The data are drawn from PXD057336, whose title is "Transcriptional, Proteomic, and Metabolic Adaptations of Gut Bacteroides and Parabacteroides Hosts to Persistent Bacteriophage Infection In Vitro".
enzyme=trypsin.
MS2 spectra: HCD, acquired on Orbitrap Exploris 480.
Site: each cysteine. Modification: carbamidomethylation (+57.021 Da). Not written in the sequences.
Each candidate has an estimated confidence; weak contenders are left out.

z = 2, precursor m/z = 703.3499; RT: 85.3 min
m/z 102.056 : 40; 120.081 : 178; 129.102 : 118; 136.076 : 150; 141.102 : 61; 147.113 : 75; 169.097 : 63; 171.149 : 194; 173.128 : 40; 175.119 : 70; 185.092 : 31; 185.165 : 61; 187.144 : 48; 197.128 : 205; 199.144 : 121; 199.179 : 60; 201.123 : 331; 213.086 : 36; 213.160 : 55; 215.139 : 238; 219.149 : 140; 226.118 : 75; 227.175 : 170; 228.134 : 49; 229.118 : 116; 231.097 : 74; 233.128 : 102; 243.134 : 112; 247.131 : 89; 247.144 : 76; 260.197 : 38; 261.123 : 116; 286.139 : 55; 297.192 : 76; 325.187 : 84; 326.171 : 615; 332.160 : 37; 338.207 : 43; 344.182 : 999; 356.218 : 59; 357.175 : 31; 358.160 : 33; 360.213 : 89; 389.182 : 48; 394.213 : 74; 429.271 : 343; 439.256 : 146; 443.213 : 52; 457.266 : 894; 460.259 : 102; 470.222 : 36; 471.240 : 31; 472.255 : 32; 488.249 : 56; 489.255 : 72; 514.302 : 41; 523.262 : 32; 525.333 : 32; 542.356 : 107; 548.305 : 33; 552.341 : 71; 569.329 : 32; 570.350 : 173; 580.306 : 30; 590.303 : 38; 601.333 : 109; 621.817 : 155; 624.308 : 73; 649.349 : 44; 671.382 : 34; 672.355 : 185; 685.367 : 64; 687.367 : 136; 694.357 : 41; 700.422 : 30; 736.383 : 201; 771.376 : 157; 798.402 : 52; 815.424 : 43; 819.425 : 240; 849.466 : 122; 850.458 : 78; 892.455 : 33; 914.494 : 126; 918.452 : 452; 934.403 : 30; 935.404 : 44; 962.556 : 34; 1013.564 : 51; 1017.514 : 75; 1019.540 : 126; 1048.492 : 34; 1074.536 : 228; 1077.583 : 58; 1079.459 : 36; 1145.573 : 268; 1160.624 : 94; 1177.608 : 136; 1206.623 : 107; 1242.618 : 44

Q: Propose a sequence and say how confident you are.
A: YPAGVFFTSNFR (99%)

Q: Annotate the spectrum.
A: 175.119 is y1; 523.262 is y4; 624.308 is y5; 771.376 is y6; 918.452 is y7; 1017.514 is y8; 1074.536 is y9; 1145.573 is y10; 1242.618 is y11; 621.817 is y11 2+; 261.123 is b2; 332.160 is b3; 389.182 is b4; 488.249 is b5; 233.128 is a2; 120.081 is F immonium; 136.076 is Y immonium
Probably mixed in: FVFVVQPDNTLK (2+), giving 147.113 is y1; 247.144 is b2; 260.197 is y2; 394.213 is b3; 687.367 is y6; 815.424 is y7; 914.494 is y8; 1013.564 is y9; 1160.624 is y10